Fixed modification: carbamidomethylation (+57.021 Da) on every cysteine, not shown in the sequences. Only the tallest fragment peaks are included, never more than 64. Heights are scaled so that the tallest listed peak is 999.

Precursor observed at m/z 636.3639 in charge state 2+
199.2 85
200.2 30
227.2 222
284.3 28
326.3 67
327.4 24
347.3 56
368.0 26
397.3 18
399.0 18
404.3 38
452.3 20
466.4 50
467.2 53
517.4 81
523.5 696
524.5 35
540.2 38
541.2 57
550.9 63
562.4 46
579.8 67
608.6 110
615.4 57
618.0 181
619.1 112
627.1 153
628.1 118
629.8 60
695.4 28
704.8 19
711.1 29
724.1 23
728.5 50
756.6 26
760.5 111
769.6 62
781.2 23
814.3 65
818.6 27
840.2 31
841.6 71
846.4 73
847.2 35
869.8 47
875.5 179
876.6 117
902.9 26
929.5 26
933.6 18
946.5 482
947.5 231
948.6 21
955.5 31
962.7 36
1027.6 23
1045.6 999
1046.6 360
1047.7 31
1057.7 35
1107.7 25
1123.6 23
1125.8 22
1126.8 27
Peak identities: 199.2: a2, 227.2: b2, 326.3: b3, 347.3: y3, 397.3: b4, 404.3: y4, 517.4: y5, 523.5: y10++, 760.5: y7, 875.5: y8, 876.6: y8 isotope, 929.5: y9-NH3, 946.5: y9, 947.5: y9 isotope, 1027.6: y10-H2O, 1045.6: y10, 1046.6: y10 isotope, 1107.7: b11-H2O, 1125.8: b11
Shortlist:
1. LIVADNELGSLK (99%)
Modifications: none
Elemental formula: C56H98N14O19
Monoisotopic mass: 1270.7133 Da
Precursor error: -0.0 ppm
Backbone bonds with an ion: 8 of 11
Order not fixed by the main ion series: N6-E7, S10-L11

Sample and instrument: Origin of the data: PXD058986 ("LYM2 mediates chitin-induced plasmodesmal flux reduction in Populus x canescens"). The biological source of the sample is Populus tremula x Populus alba. The sample: strain: INRA 717-1B4; material: leaf; extract: chitin bead affinity pull-down, SDS-PAGE gel slice in-gel tryptic digest. Digestion was done with trypsin. Run on LTQ Orbitrap Velos. Fragment m/z values are accurate only to about 0.5.